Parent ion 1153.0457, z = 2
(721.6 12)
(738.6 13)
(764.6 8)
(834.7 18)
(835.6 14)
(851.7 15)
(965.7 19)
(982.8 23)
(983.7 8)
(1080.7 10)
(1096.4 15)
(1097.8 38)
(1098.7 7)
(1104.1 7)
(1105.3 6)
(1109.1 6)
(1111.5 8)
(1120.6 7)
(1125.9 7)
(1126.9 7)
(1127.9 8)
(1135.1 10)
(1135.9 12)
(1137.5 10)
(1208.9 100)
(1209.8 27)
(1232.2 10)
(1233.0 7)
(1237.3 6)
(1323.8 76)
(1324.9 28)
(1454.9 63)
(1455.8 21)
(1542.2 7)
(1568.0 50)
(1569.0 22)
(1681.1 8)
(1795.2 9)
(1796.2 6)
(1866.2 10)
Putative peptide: NPDLANLLMDPEFATEMVER (99%)
Modified residues: none
Calculated monoisotopic mass: 2304.0766 Da
Backbone bonds with an ion: 10 of 19
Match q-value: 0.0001
From protein: 6-phosphogluconate dehydrogenase, decarboxylating (SELMODRAFT_168478, D8R545)
Neutral mass: 2304.077 Da
Order taken from the database: P2-L4, P11-F13, T15-R20
Peak annotations:
1208.9: y10
1323.8: y11
1454.9: y12
1568.0: y13
1097.8: b10
1324.9: y11 isotope
1209.8: y10 isotope
982.8: b9 or y8
1569.0: y13 isotope
1455.8: y12 isotope
965.7: b9-17 or y8-17
834.7: b8-17
851.7: b8
1096.4: y19^2+
835.6: y7
738.6: b7
721.6: b7-17
1866.2: y16
1080.7: b10-17
1795.2: y15
764.6: y6
1681.1: y14
1542.2: b14
1098.7: b10 isotope
1796.2: y15 isotope

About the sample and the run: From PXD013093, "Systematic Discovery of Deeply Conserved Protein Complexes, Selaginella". Species: Selaginella moellendorffii. Sample details: run type: fraction series; material: green tissue; extract: native protein extract, size exclusion chromatography; fraction: SEC fraction 20. The proteins were cleaved with trypsin. The mass spectrometer was Orbitrap Fusion Lumos. Fragment masses are of low resolution, good to about 0.5 m/z.